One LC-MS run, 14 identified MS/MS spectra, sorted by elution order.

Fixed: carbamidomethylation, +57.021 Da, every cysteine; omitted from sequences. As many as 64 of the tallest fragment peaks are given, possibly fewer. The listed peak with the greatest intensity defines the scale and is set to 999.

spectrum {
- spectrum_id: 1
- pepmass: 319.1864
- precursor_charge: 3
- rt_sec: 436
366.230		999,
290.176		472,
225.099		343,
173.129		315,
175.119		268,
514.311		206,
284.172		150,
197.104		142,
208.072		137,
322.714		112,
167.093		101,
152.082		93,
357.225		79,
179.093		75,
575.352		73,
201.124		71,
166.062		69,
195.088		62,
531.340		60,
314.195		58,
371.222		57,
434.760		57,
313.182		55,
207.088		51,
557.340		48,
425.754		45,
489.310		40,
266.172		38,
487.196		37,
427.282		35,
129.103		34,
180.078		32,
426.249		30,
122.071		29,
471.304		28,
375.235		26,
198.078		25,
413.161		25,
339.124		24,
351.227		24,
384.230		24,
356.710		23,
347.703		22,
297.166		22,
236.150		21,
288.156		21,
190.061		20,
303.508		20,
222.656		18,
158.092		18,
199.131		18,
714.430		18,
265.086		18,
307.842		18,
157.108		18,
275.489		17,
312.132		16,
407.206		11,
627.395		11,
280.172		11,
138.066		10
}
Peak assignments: 175.119: y1+ +R, 222.656: y3++ +IR, 531.340: y4+ +S, 266.172: y4++, 322.714: y5++ +L, 366.230: y6++ +S, 434.760: y7++ +H, 290.176: y7+++, 225.099: b2+ +SH, 312.132: b3+ +S, 157.108: y1-H2O+, 158.092: y1-NH3+, 314.195: y2-NH3+, 427.282: y3-NH3+, 514.311: y4-NH3+, 627.395: y5-NH3+, 714.430: y6-NH3+, 357.225: y6-H2O++, 425.754: y7-H2O++, 426.249: y7-NH3++, 207.088: b2-H2O+, 407.206: b4-H2O+, 197.104: a2+, 313.182: p-H2O+++, 173.129: SL-CO internal, 201.124: SL internal, 288.156: SLS internal
Interpretation: SHSLSIRR [99%]
Chemical formula: C39H70N16O12
Calculated monoisotopic mass: 954.5359 Da
Precursor error: +1.5 ppm
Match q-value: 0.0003
Order not fixed by the main ion series: I6-R7

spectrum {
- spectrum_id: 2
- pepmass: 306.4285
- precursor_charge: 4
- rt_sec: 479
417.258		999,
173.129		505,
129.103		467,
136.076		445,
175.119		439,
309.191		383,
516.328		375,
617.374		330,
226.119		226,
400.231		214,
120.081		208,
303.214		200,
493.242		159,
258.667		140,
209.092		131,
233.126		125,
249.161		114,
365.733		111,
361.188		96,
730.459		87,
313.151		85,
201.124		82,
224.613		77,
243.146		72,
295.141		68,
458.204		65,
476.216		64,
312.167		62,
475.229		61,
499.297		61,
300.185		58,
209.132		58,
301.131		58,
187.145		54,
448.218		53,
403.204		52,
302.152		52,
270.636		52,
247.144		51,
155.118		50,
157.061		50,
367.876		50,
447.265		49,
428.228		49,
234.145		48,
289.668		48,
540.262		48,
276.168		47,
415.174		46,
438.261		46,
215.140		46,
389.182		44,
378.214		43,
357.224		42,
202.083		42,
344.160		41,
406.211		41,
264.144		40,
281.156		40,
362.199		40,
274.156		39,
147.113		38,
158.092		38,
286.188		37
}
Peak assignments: 175.119: y1+ +R, 303.214: y2+ +K, 417.258: y3+ +N, 209.132: y3++, 516.328: y4+ +V, 258.667: y4++, 617.374: y5+ +T, 309.191: y5++, 730.459: y6+ +L, 365.733: y6++, 447.265: y7++ +Y, 202.083: b2+ +SN, 493.242: b4+ +KY, 158.092: y1-NH3+, 286.188: y2-NH3+, 400.231: y3-NH3+, 499.297: y4-NH3+, 300.185: y5-H2O++, 438.261: y7-H2O++, 312.167: b3-H2O+, 313.151: b3-NH3+, 475.229: b4-H2O+, 476.216: b4-NH3+, 173.129: TV-CO internal, 187.145: LT-CO internal, 201.124: TV internal, 215.140: LT internal, 243.146: NK internal, 406.211: NKY internal, 136.076: imm(Y)
Interpretation: SNKYLTVNKR [99%]
Chemical formula: C53H91N17O16
Calculated monoisotopic mass: 1221.6830 Da
Precursor error: +1.6 ppm
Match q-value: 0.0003
Order not fixed by the main ion series: S1-N2

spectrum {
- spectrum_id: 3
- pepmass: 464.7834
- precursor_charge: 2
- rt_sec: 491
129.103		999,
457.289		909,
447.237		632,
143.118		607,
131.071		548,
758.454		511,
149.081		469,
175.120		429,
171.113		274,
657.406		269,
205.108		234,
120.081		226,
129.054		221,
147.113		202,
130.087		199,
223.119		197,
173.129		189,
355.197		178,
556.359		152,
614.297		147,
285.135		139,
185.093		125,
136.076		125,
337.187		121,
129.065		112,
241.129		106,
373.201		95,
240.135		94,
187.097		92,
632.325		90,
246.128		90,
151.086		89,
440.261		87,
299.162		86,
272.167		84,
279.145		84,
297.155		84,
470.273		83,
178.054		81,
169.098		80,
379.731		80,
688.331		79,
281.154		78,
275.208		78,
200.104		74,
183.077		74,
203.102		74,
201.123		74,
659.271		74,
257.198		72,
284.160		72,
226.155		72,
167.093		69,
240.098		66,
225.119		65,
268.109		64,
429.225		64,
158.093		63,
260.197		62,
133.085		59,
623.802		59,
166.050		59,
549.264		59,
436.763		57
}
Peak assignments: 175.120: y1+ +R, 457.289: y4+ +PGK, 556.359: y5+ +V, 657.406: y6+ +T, 758.454: y7+ +T, 379.731: y7++, 171.113: b2+ +GI, 158.093: y1-NH3+, 440.261: y4-NH3+, 355.197: b4-H2O+, 143.118: a2+
Interpretation: GITTVPGKR [99%]
Chemical formula: C40H73N13O12
Calculated monoisotopic mass: 927.5502 Da
Precursor error: +2.2 ppm
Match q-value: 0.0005
Order not fixed by the main ion series: G1-I2, P6-K8

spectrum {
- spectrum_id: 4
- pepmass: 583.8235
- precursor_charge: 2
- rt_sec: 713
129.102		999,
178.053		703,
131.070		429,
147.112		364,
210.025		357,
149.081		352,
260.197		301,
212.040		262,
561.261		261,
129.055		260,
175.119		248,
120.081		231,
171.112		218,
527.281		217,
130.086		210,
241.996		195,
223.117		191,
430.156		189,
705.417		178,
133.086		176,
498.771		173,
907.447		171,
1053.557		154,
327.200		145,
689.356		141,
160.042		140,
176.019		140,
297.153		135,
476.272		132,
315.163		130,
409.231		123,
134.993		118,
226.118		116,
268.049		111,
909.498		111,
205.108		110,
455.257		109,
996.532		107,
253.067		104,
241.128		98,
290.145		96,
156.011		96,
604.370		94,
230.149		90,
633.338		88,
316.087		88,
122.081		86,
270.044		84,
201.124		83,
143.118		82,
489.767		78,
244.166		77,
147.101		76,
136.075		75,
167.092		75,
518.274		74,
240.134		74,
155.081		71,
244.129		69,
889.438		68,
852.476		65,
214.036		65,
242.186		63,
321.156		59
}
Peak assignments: 147.112: y1+ +K, 260.197: y2+ +I, 476.272: y4+ +SE, 604.370: y5+ +K, 705.417: y6+ +T, 852.476: y7+ +F, 909.498: y8+ +G, 455.257: y8++, 996.532: y9+ +S, 498.771: y9++, 1053.557: y10+ +G, 527.281: y10++, 171.112: b2+ +LG, 315.163: b4+ +SG, 907.447: b9+, 129.102: y1-H2O+, 130.086: y1-NH3+, 242.186: y2-H2O+, 489.767: y9-H2O++, 518.274: y10-H2O++, 240.134: b3-H2O+, 297.153: b4-H2O+, 889.438: b9-H2O+, 143.118: a2+, 230.149: a3+, 120.081: imm(F)
Interpretation: LGSGFTKSEIK [99%]
Chemical formula: C52H87N13O17
Calculated monoisotopic mass: 1165.6343 Da
Precursor error: -1.6 ppm
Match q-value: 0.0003
Order not fixed by the main ion series: S8-E9

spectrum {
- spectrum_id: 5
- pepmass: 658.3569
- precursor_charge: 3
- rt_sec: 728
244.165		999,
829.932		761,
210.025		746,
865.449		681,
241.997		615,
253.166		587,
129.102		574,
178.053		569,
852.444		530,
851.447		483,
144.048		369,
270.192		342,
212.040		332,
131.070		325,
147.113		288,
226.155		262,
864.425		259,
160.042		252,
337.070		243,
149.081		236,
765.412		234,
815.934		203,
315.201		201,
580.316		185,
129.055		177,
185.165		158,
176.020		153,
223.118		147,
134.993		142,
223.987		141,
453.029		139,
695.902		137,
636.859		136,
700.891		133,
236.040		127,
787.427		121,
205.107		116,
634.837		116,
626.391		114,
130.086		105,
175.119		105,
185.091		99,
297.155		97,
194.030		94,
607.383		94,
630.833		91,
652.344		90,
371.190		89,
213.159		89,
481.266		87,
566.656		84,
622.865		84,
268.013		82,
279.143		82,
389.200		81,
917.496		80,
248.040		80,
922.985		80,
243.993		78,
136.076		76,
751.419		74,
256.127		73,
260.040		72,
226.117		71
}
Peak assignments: 147.113: y1+ +K, 244.165: y2+ +P, 315.201: y3+ +A, 852.444: y16++, 270.192: b2+ +IR, 580.316: b11++, 636.859: b12++ +I, 700.891: b13++ +Q, 765.412: b14++ +E, 829.932: b15++ +E, 865.449: b16++ +A, 129.102: y1-H2O+, 130.086: y1-NH3+, 226.155: y2-H2O+, 253.166: b2-NH3+, 175.119: b3-H2O++, 917.496: b9-NH3+, 652.344: p-H2O+++, 371.190: IQE internal
Interpretation: IRPPGGAREPQIQEEAPK [90%]
Chemical formula: C85H141N27O27
Calculated monoisotopic mass: 1972.0490 Da
Precursor error: -0.1 ppm
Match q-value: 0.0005
Order not fixed by the main ion series: I1-R2, P3-Q11

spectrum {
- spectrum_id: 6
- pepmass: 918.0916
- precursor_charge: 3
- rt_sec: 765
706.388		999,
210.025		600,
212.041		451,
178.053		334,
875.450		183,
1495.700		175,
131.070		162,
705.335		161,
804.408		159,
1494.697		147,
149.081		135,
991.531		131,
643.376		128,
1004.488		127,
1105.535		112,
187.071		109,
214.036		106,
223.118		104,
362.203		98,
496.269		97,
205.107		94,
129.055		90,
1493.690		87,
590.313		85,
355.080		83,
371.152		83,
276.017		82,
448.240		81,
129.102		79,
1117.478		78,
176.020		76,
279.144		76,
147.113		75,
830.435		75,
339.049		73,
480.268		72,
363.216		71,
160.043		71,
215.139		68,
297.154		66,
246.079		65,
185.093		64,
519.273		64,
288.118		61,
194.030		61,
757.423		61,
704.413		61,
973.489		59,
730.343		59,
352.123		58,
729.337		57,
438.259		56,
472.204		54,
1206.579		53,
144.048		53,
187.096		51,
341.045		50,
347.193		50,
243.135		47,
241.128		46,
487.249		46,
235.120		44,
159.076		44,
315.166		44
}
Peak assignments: 147.113: y1+ +K, 362.203: y3+ +SQ, 643.376: y6+ +PAI, 757.423: y7+ +N, 991.531: y9+ +PH, 496.269: y9++, 243.135: b2+ +IE, 1117.478: b9+, 129.102: y1-H2O+, 215.139: a2+
Interpretation: IESYQEHETPGNSMGTPHNPAISQK [90%]
Chemical formula: C116H178N34O42S
Calculated monoisotopic mass: 2751.2559 Da
Precursor error: -1.0 ppm
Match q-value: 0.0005
Order not fixed by the main ion series: I1-E2, S3-T9, P10-T16, P17-H18, P20-I22, S23-Q24
Probably mixed in: TLKGETTTEAVDAATAEK/2 at m/z 918.46, with 347.193: y3+, 448.240: y4+, 519.273: y5+, 590.313: y6+, 705.335: y7+, 804.408: y8+, 875.450: y9+, 1004.488: y10+, 1105.535: y11+, 1206.579: y12+, 1493.690: y15+

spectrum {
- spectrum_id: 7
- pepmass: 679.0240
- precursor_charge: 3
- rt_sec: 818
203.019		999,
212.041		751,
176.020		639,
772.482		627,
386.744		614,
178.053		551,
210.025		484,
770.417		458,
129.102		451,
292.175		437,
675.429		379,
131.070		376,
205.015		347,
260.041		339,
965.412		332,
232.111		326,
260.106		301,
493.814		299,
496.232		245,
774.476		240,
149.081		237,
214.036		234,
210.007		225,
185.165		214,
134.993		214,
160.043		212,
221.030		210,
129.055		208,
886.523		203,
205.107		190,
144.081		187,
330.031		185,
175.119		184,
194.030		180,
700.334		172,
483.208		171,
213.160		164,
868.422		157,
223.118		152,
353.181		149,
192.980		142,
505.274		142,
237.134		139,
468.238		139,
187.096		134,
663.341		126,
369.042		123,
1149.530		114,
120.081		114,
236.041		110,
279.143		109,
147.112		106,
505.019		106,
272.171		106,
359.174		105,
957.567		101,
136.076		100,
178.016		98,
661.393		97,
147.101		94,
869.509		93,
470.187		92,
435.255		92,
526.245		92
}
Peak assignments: 175.119: y1+ +R, 675.429: y5+, 772.482: y6+ +P, 386.744: y6++, 886.523: y7+ +N, 957.567: y8+ +A, 770.417: y14++, 260.106: b2+ +CV, 359.174: b3+ +V, 496.232: b4+ +H, 965.412: b9+, 483.208: b9++, 1149.530: b11+ +LA, 435.255: y7-NH3++, 232.111: a2+, 468.238: a4+, 470.187: PEAGD internal, 120.081: imm(F)
Interpretation: CVVHPEAGDLANPPKKFR [99%]
Chemical formula: C90H143N27O25S
Calculated monoisotopic mass: 2034.0469 Da
Precursor error: +1.6 ppm
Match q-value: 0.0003
Order not fixed by the main ion series: C1-V2, P5-D9, P14-F17

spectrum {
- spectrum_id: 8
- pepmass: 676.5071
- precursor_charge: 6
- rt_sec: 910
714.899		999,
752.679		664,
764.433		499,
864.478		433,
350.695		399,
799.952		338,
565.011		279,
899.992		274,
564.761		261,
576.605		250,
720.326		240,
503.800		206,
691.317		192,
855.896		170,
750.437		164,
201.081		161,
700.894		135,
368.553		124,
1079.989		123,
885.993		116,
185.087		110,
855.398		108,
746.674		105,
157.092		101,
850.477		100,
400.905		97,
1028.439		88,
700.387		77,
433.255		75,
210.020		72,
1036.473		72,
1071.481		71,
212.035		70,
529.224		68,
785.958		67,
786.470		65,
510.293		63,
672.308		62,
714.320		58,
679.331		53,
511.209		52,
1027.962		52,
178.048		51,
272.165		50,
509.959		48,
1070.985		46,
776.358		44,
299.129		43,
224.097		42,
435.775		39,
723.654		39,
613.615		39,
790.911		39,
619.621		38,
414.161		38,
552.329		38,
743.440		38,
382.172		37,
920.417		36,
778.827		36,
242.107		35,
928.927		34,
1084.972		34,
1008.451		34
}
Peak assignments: 700.387: y6+, 350.695: y6++, 679.331: y12++, 576.605: y16+++, 928.927: y17++ +E, 619.621: y17+++, 672.308: y19+++ +GT, 1036.473: y20++ +G, 691.317: y20+++, 1079.989: y21++ +S, 720.326: y21+++, 752.679: y22+++ +P, 776.358: y23+++ +A, 503.800: b9++, 552.329: b10++ +P, 368.553: b10+++, 400.905: b11+++ +P, 433.255: b12+++ +P, 714.899: b13++ +M, 764.433: b14++ +V, 509.959: b14+++, 799.952: b15++ +A, 864.478: b16++ +E, 899.992: b17++ +A, 855.398: y16-H2O++, 855.896: y16-NH3++, 920.417: y17-NH3++, 1027.962: y20-NH3++, 1070.985: y21-H2O++, 1071.481: y21-NH3++, 750.437: b6-NH3+, 529.224: PSGGTE internal, 510.293: b14+++ 13C
Interpretation: FIPRPRPAAPPPMVAEAPSGGTEPGSEGERAEDSGQRPR [90%]
Chemical formula: C172H273N55O57S
Calculated monoisotopic mass: 4052.9875 Da
Precursor error: +2.8 ppm
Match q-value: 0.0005
Order not fixed by the main ion series: F1-A9, G21-T22, P24-E27, G28-D33, S34-R39

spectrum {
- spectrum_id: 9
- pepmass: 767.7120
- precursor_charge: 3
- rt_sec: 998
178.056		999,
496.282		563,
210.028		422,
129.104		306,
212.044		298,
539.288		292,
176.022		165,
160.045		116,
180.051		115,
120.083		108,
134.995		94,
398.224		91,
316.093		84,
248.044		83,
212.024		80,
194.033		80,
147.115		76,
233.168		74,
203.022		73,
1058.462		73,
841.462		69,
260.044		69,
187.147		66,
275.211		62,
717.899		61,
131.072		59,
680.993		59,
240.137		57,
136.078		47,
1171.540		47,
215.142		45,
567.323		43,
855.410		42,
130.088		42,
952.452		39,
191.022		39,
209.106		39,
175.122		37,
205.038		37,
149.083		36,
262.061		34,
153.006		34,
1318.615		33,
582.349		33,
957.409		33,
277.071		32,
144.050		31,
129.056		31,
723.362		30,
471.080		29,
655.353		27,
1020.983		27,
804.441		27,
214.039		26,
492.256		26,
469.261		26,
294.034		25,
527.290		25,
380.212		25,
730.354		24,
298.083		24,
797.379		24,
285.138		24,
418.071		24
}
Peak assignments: 147.115: y1+ +K, 275.211: y2+ +K, 567.323: y4+ +YE, 797.379: y6+ +DD, 957.409: y7+ +C, 1058.462: y8+ +T, 1171.540: y9+ +L, 1318.615: y10+ +F, 952.452: y15++, 1020.983: y16++ +H, 680.993: y16+++, 398.224: b3+ +LFH, 469.261: b4+ +A, 855.410: b7+ +EQE, 492.256: b8++ +K, 129.104: y1-H2O+, 130.088: y1-NH3+, 380.212: b3-H2O+, 233.168: a2+, 120.083: imm(F), 136.078: imm(Y)
Interpretation: LFHAEQEKFLTCDDYEKK [90%]
Chemical formula: C103H153N25O33S
Calculated monoisotopic mass: 2300.0783 Da
Precursor error: +15.6 ppm
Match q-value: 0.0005
Order not fixed by the main ion series: L1-F2, E5-E7, Y15-E16

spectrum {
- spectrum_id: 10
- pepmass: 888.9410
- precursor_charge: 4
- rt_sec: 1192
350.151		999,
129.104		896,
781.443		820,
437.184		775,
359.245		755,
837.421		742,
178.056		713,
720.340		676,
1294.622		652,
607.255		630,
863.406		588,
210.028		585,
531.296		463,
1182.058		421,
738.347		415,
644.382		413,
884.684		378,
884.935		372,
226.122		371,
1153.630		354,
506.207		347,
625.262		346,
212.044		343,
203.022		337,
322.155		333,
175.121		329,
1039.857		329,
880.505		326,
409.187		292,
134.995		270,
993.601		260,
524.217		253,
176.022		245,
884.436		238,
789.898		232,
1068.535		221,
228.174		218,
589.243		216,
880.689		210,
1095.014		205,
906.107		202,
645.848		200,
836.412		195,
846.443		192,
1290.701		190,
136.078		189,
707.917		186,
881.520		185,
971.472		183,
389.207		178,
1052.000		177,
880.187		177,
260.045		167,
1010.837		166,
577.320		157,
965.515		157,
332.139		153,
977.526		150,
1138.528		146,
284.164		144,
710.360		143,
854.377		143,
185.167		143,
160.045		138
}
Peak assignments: 175.121: y1+ +R, 359.245: y3+ +IA, 531.296: y5+ +GD, 644.382: y6+ +L, 781.443: y7+ +H, 880.505: y8+ +V, 993.601: y9+ +L, 1153.630: y10+ +C, 577.320: y10++, 1290.701: y11+ +H, 645.848: y11++, 789.898: y13++ +CQ, 846.443: y14++ +I, 1095.014: y18++, 1138.528: y19++ +S, 1182.058: y20++ +S, 1294.622: y22++ +PQ, 863.406: y22+++, 906.107: y23+++ +K, 1068.535: y28+++, 350.151: b3+ +(pyro)-QTH, 437.184: b4+ +S, 524.217: b5+ +S, 625.262: b6+ +T, 738.347: b7+ +I, 837.421: b8+ +V, 965.515: b9+ +K, 332.139: b3-H2O+, 506.207: b5-H2O+, 607.255: b6-H2O+, 720.340: b7-H2O+, 322.155: a3+, 409.187: a4+, 710.360: a7+, 884.436: p-H2O++++, 884.684: p-NH3++++, 226.122: PQ internal, 228.174: VK internal, 389.207: SSTI internal, 136.078: imm(Y), 884.935: p-NH3++++ 13C
Interpretation: (pyro)-QTHSSTIVKPQSSSCSYICQHCLVHLGDIAR [90%]
Chemical formula: C149H238N46O49S3
Calculated monoisotopic mass: 3551.6708 Da
Precursor error: +18.0 ppm
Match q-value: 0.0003
Order not fixed by the main ion series: Q1-H3, P10-Q11, S14-Y17, C19-Q20, G27-D28, I29-A30

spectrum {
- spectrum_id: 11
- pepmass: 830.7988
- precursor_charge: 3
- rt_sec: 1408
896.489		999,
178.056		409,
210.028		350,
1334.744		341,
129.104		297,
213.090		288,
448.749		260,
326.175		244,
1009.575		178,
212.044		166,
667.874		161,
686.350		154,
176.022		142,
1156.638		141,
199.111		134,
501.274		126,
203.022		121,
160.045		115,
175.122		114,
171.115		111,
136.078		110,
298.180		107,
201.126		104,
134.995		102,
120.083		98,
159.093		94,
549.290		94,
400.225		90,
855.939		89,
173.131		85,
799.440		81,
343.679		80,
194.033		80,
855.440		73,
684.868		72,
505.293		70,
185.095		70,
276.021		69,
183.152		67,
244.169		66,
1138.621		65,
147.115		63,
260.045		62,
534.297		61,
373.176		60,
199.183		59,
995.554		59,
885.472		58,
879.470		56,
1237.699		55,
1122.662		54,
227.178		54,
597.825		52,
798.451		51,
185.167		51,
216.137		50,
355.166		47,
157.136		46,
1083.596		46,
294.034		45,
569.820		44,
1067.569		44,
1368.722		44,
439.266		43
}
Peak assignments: 175.122: y1+ +R, 549.290: y4+ +CTI, 686.350: y5+ +H, 343.679: y5++, 799.440: y6+ +L, 400.225: y6++, 896.489: y7+ +P, 448.749: y7++, 1009.575: y8+ +L, 505.293: y8++, 1122.662: y9+ +I, 1237.699: y10+ +D, 1334.744: y11+ +P, 667.874: y11++, 995.554: y18++, 199.111: b2+ +TP, 373.176: b4+ +SS, 501.274: b5+ +K, 798.451: b8+ +PSI, 885.472: b9+ +S, 1156.638: b12+ +LSA, 1368.722: b14+ +PD, 684.868: b14++, 879.470: y7-NH3+, 355.166: b4-H2O+, 534.297: b11-H2O++, 1138.621: b12-H2O+, 569.820: b12-H2O++, 171.115: a2+, 173.131: SI-CO internal, 185.095: PS internal, 199.183: IL-CO internal, 201.126: SI internal, 213.090: PD internal, 216.137: SK internal, 227.178: IL internal, 298.180: PSI internal, 326.175: PDI internal
Interpretation: TPSSKPSISLSAPDILPLHCTIR [90%]
Chemical formula: C109H184N30O34S
Calculated monoisotopic mass: 2489.3312 Da
Precursor error: +17.4 ppm
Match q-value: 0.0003
Order not fixed by the main ion series: T1-P2, P6-I8, L10-A12, C20-I22

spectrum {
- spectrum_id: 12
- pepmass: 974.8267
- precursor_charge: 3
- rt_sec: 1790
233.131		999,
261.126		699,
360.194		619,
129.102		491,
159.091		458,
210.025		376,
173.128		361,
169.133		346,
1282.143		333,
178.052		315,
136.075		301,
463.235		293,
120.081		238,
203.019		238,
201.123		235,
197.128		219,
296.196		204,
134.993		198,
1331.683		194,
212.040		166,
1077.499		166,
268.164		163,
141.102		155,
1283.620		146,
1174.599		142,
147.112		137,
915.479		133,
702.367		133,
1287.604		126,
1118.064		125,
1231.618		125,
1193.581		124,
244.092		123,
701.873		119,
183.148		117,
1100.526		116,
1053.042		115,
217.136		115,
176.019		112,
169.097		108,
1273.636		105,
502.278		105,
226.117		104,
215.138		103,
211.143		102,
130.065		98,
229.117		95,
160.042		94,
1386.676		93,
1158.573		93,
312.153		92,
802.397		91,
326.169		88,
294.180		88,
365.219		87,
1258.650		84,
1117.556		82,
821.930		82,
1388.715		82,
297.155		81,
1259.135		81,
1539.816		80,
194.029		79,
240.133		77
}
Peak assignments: 147.112: y1+ +K, 294.180: y2+ +F, 365.219: y3+ +A, 502.278: y4+ +H, 802.397: y6+ +WN, 915.479: y7+ +L, 1158.573: y9+ +QD, 1287.604: y10+ +E, 1386.676: y11+ +V, 821.930: y13++ +KK, 1053.042: y17++, 1117.556: y18++ +E, 1231.618: y20++ +DL, 1282.143: y21++ +T, 1331.683: y22++ +V, 261.126: b2+ +M(ox)L, 360.194: b3+ +V, 129.102: y1-H2O+, 1273.636: y21-NH3++, 197.128: b2-CH4SO+, 296.196: b3-CH4SO+, 233.131: a2+, 173.128: VT-CO internal, 201.123: VT internal, 229.117: DL internal, 244.092: QD internal, 120.081: imm(F), 136.075: imm(Y), 159.091: imm(W), 1118.064: y18++ 13C
Interpretation: M(ox)LVTDLEYALDKKVEQDLWNHAFK [99%]
Chemical formula: C133H204N32O40S
Calculated monoisotopic mass: 2921.4633 Da
Precursor error: -1.7 ppm
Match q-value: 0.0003
Order not fixed by the main ion series: M1-L2, D5-L6, Y8-D11, Q16-D17, W19-N20

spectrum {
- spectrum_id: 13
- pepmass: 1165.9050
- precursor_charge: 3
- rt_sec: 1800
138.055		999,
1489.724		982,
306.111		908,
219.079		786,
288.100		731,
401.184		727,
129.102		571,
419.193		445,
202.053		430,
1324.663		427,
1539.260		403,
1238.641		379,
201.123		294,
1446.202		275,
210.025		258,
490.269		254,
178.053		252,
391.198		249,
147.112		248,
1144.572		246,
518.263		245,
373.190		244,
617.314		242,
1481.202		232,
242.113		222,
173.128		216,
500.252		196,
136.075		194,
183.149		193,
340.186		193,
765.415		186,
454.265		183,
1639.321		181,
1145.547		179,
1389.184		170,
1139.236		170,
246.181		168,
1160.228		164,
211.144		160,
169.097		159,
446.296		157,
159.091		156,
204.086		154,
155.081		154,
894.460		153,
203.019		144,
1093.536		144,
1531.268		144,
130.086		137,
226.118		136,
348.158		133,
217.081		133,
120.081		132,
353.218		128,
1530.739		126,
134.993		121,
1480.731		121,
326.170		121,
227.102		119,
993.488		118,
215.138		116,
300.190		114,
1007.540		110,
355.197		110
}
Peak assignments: 147.112: y1+ +K, 246.181: y2+ +V, 446.296: y4+ +SL, 765.415: y7+ +STM, 894.460: y8+ +E, 1007.540: y9+ +L, 1238.641: y21++, 1324.663: y23++ +GD, 1389.184: y24++ +E, 1446.202: y25++ +N, 1489.724: y26++ +S, 1539.260: y27++ +V, 1639.321: y29++ +SL, 219.079: b2+ +AM(ox), 306.111: b3+ +S, 419.193: b4+ +L, 518.263: b5+ +V, 129.102: y1-H2O+, 130.086: y1-NH3+, 215.138: y4-NH3++, 1481.202: y26-NH3++, 1530.739: y27-NH3++, 155.081: b2-CH4SO+, 242.113: b3-CH4SO+, 288.100: b3-H2O+, 355.197: b4-CH4SO+, 401.184: b4-H2O+, 454.265: b5-CH4SO+, 500.252: b5-H2O+, 391.198: a4+, 490.269: a5+, 1144.572: p-CH4SO+++, 1160.228: p-NH3+++, 173.128: SL-CO internal, 201.123: SL internal, 217.081: SE internal, 300.190: SLV internal, 348.158: M(ox)SL internal
Interpretation: AM(ox)SLVSNEGDSEQNEIRNLQEKLESTMSLVK [90%]
Chemical formula: C143H243N41O56S2
Calculated monoisotopic mass: 3494.6869 Da
Precursor error: +1.8 ppm
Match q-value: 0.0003
Order not fixed by the main ion series: A1-M2, G9-D10, S11-K22, S25-M27, S28-L29

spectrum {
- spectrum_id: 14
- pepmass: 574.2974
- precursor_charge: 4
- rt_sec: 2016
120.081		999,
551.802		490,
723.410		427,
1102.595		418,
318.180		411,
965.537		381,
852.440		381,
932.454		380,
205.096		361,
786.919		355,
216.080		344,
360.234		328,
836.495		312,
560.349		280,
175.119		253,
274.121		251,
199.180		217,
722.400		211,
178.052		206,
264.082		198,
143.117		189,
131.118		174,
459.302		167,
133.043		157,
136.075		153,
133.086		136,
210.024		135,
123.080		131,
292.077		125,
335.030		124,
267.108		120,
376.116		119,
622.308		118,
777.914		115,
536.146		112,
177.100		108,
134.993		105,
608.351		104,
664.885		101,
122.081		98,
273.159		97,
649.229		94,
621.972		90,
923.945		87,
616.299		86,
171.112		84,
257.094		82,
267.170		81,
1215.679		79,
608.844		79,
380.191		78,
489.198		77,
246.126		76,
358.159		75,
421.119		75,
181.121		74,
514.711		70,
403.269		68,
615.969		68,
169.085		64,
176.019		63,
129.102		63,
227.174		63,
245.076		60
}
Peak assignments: 175.119: y1+ +R, 360.234: y3+ +GK, 459.302: y4+ +V, 560.349: y5+ +T, 723.410: y6+ +Y, 836.495: y7+ +I, 965.537: y8+ +E, 1102.595: y9+ +H, 551.802: y9++, 1215.679: y10+ +I, 664.885: y11++ +L, 722.400: y12++ +D, 786.919: y13++ +E, 852.440: y14++ +M, 932.454: y15++ +C, 621.972: y15+++, 205.096: b2+ +FG, 318.180: b3+ +I, 777.914: y13-H2O++, 923.945: y15-NH3++, 177.100: a2+, 143.117: GI-CO internal, 171.112: GI internal, 199.180: II-CO internal, 227.174: II internal, 245.076: ED internal, 246.126: IC-CO internal, 264.082: CM-CO internal, 267.108: HE internal, 274.121: IC internal, 292.077: CM internal, 358.159: EDL internal, 376.116: MED internal, 380.191: IHE internal, 421.119: CME internal, 489.198: MEDL internal, 536.146: CMED internal, 120.081: imm(F), 133.043: imm(C(cam)), 136.075: imm(Y), 622.308: y15+++ 13C
Interpretation: FGIICMEDLIHEIYTVGKR [99%]
Chemical formula: C103H164N26O29S2
Calculated monoisotopic mass: 2293.1599 Da
Precursor error: +0.3 ppm
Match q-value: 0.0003
Order not fixed by the main ion series: F1-G2, G17-K18

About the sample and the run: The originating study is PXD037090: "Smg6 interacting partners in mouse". Sample organism: Mus musculus. Sample details: material: testis lysate; treatment: immunoprecipitation with anti-SMG7. Protein digestion was performed with trypsin. Acquired on LTQ Orbitrap Elite with HCD.